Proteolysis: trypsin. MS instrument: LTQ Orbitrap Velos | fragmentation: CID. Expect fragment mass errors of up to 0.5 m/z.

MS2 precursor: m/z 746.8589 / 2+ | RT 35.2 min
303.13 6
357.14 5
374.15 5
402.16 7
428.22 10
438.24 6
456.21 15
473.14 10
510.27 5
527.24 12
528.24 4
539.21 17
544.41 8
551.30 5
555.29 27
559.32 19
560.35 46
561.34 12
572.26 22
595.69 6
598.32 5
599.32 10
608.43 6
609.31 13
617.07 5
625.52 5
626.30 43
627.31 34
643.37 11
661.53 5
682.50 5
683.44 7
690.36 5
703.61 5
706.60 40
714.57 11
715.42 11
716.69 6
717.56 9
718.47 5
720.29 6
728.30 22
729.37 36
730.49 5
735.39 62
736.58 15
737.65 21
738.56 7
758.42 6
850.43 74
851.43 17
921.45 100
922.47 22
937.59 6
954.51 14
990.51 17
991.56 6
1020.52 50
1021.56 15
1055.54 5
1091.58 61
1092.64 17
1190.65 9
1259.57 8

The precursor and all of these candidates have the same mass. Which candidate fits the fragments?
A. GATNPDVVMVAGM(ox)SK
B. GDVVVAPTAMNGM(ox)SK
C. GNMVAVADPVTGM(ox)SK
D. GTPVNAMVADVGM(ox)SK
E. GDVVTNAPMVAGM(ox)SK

Candidate C. Matches among the b and y ions: 8 for A, 7 for B, 21 for C, 4 for D and 7 for E.

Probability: 99%
Peaks accounted for:
* 921.45 = y9
* 850.43 = y8
* 735.39 = y7
* 1091.58 = y11
* 1020.52 = y10
* 626.30 = b7-NH3
* 555.29 = b6-NH3
* 572.26 = b6
* 922.47 = y9+i
* 1092.64 = y11+i
* 539.21 = y5
* 851.43 = y8+i
* 736.58 = y7+i
* 456.21 = b5-NH3
* 1021.56 = y10+i
* 954.51 = b10
* 643.37 = b7
* 473.14 = b5
* 1190.65 = y12
* 544.41 = a6
* 1259.57 = b13
* 402.16 = b4
* 438.24 = y4
* 937.59 = b10-NH3
* 303.13 = b3
* 758.42 = b8
* 374.15 = a4
* 1055.54 = b11
* 661.53 = y13(2+)